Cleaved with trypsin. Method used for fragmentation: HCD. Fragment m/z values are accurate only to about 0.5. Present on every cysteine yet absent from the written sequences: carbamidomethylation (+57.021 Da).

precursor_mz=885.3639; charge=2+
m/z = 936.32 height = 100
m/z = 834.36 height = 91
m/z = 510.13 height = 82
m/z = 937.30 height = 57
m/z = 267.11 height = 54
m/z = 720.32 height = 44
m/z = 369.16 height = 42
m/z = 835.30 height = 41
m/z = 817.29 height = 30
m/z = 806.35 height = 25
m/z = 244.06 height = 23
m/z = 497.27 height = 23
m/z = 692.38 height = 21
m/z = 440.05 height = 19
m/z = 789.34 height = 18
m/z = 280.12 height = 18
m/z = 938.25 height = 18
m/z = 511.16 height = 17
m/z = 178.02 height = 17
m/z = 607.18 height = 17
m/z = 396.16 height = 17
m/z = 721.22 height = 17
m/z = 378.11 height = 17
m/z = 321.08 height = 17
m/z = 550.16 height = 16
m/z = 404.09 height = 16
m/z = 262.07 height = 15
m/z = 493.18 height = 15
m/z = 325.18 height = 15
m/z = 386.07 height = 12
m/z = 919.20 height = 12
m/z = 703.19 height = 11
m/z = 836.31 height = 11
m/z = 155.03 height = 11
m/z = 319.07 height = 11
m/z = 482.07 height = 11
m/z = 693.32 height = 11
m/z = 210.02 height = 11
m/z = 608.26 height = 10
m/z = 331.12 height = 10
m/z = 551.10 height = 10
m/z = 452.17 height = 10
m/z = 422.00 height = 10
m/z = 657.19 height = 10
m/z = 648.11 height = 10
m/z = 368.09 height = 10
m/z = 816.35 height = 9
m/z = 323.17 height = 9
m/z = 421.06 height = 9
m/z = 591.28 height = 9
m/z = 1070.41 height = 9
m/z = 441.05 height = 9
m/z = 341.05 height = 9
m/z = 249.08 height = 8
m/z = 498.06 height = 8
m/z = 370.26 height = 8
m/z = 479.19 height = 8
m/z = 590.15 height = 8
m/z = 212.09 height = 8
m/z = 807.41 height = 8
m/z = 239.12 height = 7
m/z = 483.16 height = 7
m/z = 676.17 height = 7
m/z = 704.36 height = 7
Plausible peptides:
1. HEENPINPGVDQCCT, almost certain
Mods: only the fixed ones
Formula: C70H108N22O28S2
Monoisotopic mass: 1768.7145 Da
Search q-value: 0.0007
Order not shown by the fragments: H1-E2, P8-Q12, C14-T15
Peak labels: {"y8": 936.32, "b7": 834.36, "b4": 510.13, "y8 13C": 937.30, "b2": 267.11, "b6": 720.32, "b7 13C": 835.30, "b7-NH3": 817.29, "a7": 806.35, "a6": 692.38, "y3": 440.05, "y2": 280.12, "b4 13C": 511.16, "b5": 607.18, "b3": 396.16, "b6 13C": 721.22, "b3-H2O": 378.11, "y4-H2O": 550.16, "y2-H2O": 262.07, "b4-NH3": 493.18, "a3": 368.09, "b7-H2O": 816.35, "b10-NH3": 1070.41, "b2-H2O": 249.08, "b5-NH3": 590.15, "a2": 239.12}